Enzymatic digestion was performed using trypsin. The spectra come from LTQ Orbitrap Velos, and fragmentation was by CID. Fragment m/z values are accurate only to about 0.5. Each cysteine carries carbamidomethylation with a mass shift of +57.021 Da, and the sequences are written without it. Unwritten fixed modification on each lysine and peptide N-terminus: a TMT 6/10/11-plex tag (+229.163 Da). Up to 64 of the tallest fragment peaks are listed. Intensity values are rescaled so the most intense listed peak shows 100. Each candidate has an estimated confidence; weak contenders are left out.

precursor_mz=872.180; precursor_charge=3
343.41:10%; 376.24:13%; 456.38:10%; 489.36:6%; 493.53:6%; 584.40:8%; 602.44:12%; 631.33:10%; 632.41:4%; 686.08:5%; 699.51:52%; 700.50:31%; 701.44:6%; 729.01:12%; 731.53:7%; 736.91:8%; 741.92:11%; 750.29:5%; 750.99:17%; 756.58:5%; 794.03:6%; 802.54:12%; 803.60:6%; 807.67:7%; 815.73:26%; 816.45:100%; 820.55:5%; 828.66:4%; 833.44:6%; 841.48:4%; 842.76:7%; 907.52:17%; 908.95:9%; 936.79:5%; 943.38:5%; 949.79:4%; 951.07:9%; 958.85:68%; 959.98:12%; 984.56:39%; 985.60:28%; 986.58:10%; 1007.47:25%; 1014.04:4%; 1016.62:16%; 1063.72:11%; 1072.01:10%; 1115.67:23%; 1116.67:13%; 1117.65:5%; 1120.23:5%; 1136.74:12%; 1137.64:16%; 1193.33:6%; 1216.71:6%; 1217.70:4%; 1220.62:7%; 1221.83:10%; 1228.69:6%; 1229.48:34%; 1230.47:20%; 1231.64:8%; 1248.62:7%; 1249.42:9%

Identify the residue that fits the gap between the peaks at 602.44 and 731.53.
The residue mass of glutamate (E) is 129.04, which matches the gap of 129.09.

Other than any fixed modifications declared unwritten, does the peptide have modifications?
None.

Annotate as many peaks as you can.
376.24 -> y1 +K, 489.36 -> y2 +L, 602.44 -> y3 +L, 731.53 -> y4 +E, 802.54 -> y5 +A, 1115.67 -> y8 +PSE, 1216.71 -> y9 +T, 816.45 -> y11^2 +GK, 958.85 -> y14^2 +GID, 1136.74 -> y17^2 +LQD, 343.41 -> b1 +I, 456.38 -> b2 +L, 584.40 -> b3 +Q, 699.51 -> b4 +D, 756.58 -> b5 +G, 984.56 -> b7 +ID, 1063.72 -> b16^2, 1120.23 -> b17^2 +L, 833.44 -> b12-18^2, 741.92 -> b10-17^2 or b10-18^2, 803.60 -> y5+i, 985.60 -> b7+i, 1116.67 -> y8+i, 1217.70 -> y9+i

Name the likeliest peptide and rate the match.
ILQDGIDGKTPSEAELLK 0.99

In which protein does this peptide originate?
transketolase (PCAL00307_LOCUS8523, A0A7S4E6F1), residues 382 to 399 (shared; other genes: 1).

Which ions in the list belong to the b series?
b1, b2, b3, b4, b5, b7, b16 and b17.

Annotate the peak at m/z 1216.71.
The annotation at m/z 1216.71 is y9, which stands for the last 9 residues (TPSEAELLK), charge 1+.